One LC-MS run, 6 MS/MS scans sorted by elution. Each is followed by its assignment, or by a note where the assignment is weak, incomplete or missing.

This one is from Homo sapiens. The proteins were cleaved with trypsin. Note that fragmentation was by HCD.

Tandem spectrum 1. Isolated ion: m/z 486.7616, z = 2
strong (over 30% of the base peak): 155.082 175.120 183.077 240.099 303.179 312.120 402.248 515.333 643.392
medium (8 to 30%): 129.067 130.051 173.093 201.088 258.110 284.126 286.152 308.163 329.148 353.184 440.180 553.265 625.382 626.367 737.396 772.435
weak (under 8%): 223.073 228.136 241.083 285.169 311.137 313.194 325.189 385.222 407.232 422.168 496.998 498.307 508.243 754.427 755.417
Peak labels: 175.120: y1 +R, 303.179: y2 +Q, 402.248: y3 +V, 515.333: y4 +L, 643.392: y5 +Q, 772.435: y6 +Q[+0.9840], 201.088: b2 +EA, 285.169: y2-H2O, 286.152: y2-NH3, 385.222: y3-NH3, 498.307: y4-NH3, 626.367: y5-NH3, 183.077: b2-H2O, 312.120: b3-H2O, 440.180: b4-H2O, 553.265: b5-H2O, 173.093: a2, 228.136: internal VQ, 258.110: internal Q[+0.9840]Q, 329.148: internal AQ[+0.9840]Q
Putative IDs:
1. EAQ[+0.9840]QLVQR - 98%
Calculated mass: 971.5036 Da; Mass error: +5.2 ppm; Explained intensity: 75%; Bonds covered: 6 of 7

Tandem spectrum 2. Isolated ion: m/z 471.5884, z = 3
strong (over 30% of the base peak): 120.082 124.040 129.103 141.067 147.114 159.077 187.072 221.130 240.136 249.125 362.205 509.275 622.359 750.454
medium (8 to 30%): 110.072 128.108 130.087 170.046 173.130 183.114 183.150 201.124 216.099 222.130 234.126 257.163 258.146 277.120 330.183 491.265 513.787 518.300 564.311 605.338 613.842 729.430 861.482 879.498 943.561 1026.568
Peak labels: 147.114: y1 +K, 362.205: y3 +SQ, 509.275: y4 +F, 622.359: y5 +I, 750.454: y6 +K, 879.498: y7 +E, 1026.568: y8 +F, 513.787: y8++, 564.311: y9++ +T, 613.842: y10++ +V, 187.072: b2 +GE, 129.103: y1-H2O, 130.087: y1-NH3, 257.163: y2-H2O, 491.265: y4-H2O, 605.338: y5-NH3, 861.482: y7-H2O, 159.077: a2, 258.146: a3, 173.130: internal VT-CO, 183.114: internal VT-H2O, 201.124: internal VT, 216.099: internal SQ, 221.130: internal TF-CO, 249.125: internal TF, 277.120: internal FE, 518.300: internal FEKI, 120.082: F immonium
Putative IDs:
1. GEVTFEKIFSQK - 99%
Calculated mass: 1411.7347 Da; Mass error: +6.1 ppm; Explained intensity: 76%; Bonds covered: 9 of 11

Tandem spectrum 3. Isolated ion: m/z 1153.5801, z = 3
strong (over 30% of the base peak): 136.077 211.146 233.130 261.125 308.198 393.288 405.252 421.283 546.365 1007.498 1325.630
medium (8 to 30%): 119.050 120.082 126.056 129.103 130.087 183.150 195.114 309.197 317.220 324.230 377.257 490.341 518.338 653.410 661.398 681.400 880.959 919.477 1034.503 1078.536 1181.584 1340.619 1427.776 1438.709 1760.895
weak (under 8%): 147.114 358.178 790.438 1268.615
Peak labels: 147.114: y1 +K, 317.220: y3 +GI, 546.365: y5 +TK, 661.398: y6 +D, 790.438: y7 +E, 919.477: y8 +E, 1034.503: y9 +D, 1181.584: y10 +F, 1268.615: y11 +S, 1325.630: y12 +G, 1438.709: y13 +I, 261.125: b2 +YP, 358.178: b3 +P, 681.400: b6 +PLI, 129.103: y1-H2O, 130.087: y1-NH3, 233.130: a2, 653.410: a6, 183.150: internal PL-CO, 195.114: internal PP, 211.146: internal PL, 308.198: internal PPL, 324.230: internal PLI, 405.252: internal PPPL, 421.283: internal PPLI, 518.338: internal PPPLI, 120.082: F immonium, 136.077: Y immonium
Putative IDs:
1. YPPPLIPPRGEVNAADAFDIGSFDEEDTKGIK - 90%
Calculated mass: 3457.7042 Da; Mass error: +4.1 ppm; Explained intensity: 78%; Bonds covered: 14 of 31

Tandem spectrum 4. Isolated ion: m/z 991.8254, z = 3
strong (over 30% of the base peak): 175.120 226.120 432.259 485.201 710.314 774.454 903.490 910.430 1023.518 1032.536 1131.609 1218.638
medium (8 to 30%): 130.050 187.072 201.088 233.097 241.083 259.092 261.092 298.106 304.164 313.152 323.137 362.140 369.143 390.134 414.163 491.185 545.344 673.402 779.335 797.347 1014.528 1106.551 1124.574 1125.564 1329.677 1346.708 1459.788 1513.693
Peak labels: 175.120: y1 +R, 304.164: y2 +E, 432.259: y3 +K, 545.344: y4 +I, 673.402: y5 +Q, 774.454: y6 +T, 903.490: y7 +E, 1032.536: y8 +E, 1131.609: y9 +V, 1218.638: y10 +S, 1346.708: y11 +Q, 1459.788: y12 +I, 1125.564: b11, 1014.528: y8-H2O, 1329.677: y11-NH3, 1023.518: y17-NH3++, 201.088: a2, 187.072: internal EG, 226.120: internal PQ, 233.097: internal TM, 241.083: internal EE-H2O, 259.092: internal EE, 261.092: internal ME, 313.152: internal PQS, 362.140: internal TME, 390.134: internal MEE, 491.185: internal TMEE
Putative IDs:
1. [+42.0106]-GEGEAPQSLLTMEEIQSVEETQIKER - 99%
Calculated mass: 2972.4285 Da; Mass error: +8.7 ppm; Explained intensity: 69%; Bonds covered: 13 of 25

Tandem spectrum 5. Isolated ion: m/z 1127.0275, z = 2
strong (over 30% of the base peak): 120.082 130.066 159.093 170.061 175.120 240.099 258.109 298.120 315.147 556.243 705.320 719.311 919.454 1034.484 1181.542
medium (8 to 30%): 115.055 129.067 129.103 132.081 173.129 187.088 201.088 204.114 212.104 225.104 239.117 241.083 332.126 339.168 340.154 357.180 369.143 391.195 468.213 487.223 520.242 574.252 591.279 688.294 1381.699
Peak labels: 175.120: y1 +R, 391.195: y3 +TD, 520.242: y4 +E, 591.279: y5 +A, 705.320: y6 +N, 919.454: y8 +TI, 1034.484: y9 +D, 1181.542: y10 +F, 315.147: b2 +WQ, 574.252: y5-NH3, 688.294: y6-NH3, 298.120: b2-NH3, 201.088: internal AE, 258.109: internal QQ[+0.9840], 120.082: F immonium, 159.093: W immonium
Putative IDs:
1. WQQ[+0.9840]EVAETVFDTINAETDR - 55%
2. WQQEVAETVFDTINAETDR at M+1 - 40%

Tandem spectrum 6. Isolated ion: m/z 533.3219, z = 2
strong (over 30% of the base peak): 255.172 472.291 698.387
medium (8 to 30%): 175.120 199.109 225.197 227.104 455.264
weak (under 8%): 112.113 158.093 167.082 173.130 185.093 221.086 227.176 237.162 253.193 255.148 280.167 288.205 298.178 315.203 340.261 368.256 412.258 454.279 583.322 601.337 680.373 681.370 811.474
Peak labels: 175.120: y1 +R, 288.205: y2 +I, 472.291: y4 +PS, 601.337: y5 +E, 698.387: y6 +P, 811.474: y7 +L, 255.172: b2 +[+42.0106]-IV, 368.256: b3 +L, 158.093: y1-NH3, 454.279: y4-H2O, 455.264: y4-NH3, 583.322: y5-H2O, 680.373: y6-H2O, 237.162: b2-H2O, 227.176: a2, 340.261: a3, 167.082: internal PS-H2O, 185.093: internal PS, 199.109: internal PE-CO, 227.104: internal PE, 280.167: internal PSI-H2O, 298.178: internal PSI
Putative IDs:
1. [+42.0106]-IVLPEPSIR - 99%
Calculated mass: 1064.6230 Da; Mass error: +5.9 ppm; Explained intensity: 89%; Bonds covered: 6 of 8